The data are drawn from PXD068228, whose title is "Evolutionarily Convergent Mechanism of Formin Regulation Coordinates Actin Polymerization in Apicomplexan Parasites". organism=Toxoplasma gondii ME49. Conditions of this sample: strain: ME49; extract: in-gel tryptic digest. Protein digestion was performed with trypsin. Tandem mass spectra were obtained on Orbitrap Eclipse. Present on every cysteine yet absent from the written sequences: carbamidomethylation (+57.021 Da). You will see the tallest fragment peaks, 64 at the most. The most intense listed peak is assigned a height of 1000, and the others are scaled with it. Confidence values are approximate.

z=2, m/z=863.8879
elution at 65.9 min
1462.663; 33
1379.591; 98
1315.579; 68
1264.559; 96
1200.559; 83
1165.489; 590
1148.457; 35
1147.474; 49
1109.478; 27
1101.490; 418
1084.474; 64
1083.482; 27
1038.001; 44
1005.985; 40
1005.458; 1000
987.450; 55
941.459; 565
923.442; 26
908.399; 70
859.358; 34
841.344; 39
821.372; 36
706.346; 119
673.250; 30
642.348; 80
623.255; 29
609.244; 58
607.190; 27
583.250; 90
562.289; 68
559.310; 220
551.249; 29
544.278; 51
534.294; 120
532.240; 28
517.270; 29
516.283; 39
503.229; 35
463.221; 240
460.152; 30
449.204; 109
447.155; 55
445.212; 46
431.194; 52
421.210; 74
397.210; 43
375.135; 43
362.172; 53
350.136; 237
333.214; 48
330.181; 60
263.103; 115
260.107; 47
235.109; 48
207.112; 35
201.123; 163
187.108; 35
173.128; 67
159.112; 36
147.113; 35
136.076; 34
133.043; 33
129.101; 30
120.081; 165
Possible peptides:
- LSFDVCPSDM[Oxidation]PESVK	99%
Modified residues: oxidation on M10; Mass error: +1.3 ppm; Bond coverage: 11 of 14; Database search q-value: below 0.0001; From protein: cAMP-dependent protein kinase (TGME49_209985, S8GK81); Neutral mass: 1725.761 Da; Residues the ladder does not order: L1-S2, P11-E12, S13-V14
Fragment annotation: [(120.081, "imm. F"), (129.101, "y_1-H2O"), (133.043, "imm. C(cam)"), (147.113, "y_1"), (159.112, "internal SV-CO"), (173.128, "a_2"), (187.108, "internal SV"), (201.123, "b_2"), (207.112, "internal SF-CO"), (235.109, "internal SF"), (260.107, "internal VC"), (263.103, "internal FD"), (330.181, "b_3-H2O"), (333.214, "y_3"), (350.136, "internal SFD"), (362.172, "internal FDV"), (375.135, "internal DVC"), (445.212, "b_4-H2O"), (447.155, "internal PSDM[Oxidation]"), (449.204, "internal SFDV"), (460.152, "internal CPSD"), (463.221, "b_4"), (503.229, "y_9 2+"), (534.294, "a_5"), (544.278, "b_5-H2O"), (551.249, "y_10-CH4SO 2+"), (559.310, "y_5"), (562.289, "b_5"), (583.250, "y_10 2+"), (642.348, "y_6-CH4SO"), (673.250, "internal PSDM[Oxidation]PE"), (706.346, "y_6"), (821.372, "y_7"), (908.399, "y_8"), (941.459, "y_9-CH4SO"), (987.450, "y_9-H2O"), (1005.458, "y_9"), (1101.490, "y_10-CH4SO"), (1147.474, "y_10-H2O"), (1148.457, "y_10-NH3"), (1165.489, "y_10"), (1200.559, "y_11-CH4SO"), (1264.559, "y_11"), (1315.579, "y_12-CH4SO"), (1379.591, "y_12"), (1462.663, "y_13-CH4SO")]